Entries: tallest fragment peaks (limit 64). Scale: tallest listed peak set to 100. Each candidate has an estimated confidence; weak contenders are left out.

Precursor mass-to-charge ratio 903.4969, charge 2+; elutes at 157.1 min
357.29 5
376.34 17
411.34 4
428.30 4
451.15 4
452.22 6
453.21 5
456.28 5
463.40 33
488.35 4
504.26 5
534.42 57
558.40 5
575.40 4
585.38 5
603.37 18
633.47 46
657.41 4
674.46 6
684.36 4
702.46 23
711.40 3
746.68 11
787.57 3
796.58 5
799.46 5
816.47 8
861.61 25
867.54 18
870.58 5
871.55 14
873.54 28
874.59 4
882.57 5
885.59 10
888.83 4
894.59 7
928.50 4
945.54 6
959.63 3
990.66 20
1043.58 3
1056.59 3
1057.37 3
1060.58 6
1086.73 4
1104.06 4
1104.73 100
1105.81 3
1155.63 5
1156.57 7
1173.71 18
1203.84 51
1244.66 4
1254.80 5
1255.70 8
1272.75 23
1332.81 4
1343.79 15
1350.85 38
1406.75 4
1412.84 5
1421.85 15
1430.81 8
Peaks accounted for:
y1 +K[TMT6plex]: 376.34
y2 +S: 463.40
y3 +A: 534.42
y4 +V: 633.47
y5 +I: 746.68
y6 +D: 861.61
y7 +E: 990.66
y8 +N: 1104.73
y9 +V: 1203.84
y10 +F: 1350.85
y11 +A: 1421.85
y13^2+ +GL: 796.58
b5: 456.28
b6 +F: 603.37
b7 +V: 702.46
b8 +N: 816.47
b9 +E: 945.54
b10 +D: 1060.58
b11 +I: 1173.71
b12 +V: 1272.75
b13 +A: 1343.79
b14 +S: 1430.81
y8-H2O: 1086.73
y10-H2O: 1332.81
b6-H2O: 585.38
b7-H2O: 684.36
b8-NH3: 799.46
b9-NH3: 928.50
b10-NH3: 1043.58
b11-H2O: 1155.63
b11-NH3: 1156.57
b12-H2O: 1254.80
b12-NH3: 1255.70
b14-H2O: 1412.84
a4: 357.29
a5: 428.30
a6: 575.40
a7: 674.46
prec-H2O^2+: 894.59
y8 isotope: 1105.81
Best hit: VDGLAFVNEDIVASK[TMT6plex]
Confidence: almost certain, 99%
Other contenders: none close
Explained intensity: 81%; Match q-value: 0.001; Source protein: Leucine-rich repeat and WD repeat-containing protein 1 (LRWD1, Q9UFC0); Location: 500-514; Species: Homo sapiens; Observed mass: 1804.979 Da

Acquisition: The material is from Homo sapiens. Sample conditions: run type: fraction series; strain: Jurkat; material: cells; health: T-cell acute lymphoblastic leukemia cell line; time: 4 hours; tmt channels: vehicle (DMSO) x3, ALV1 1 µM, ALV2 1 µM; fraction: 19. Protease for the digest: trypsin. The fragmentation method was CID, and the measurements were made on Orbitrap Fusion Lumos. Fragment m/z values are accurate only to about 0.5.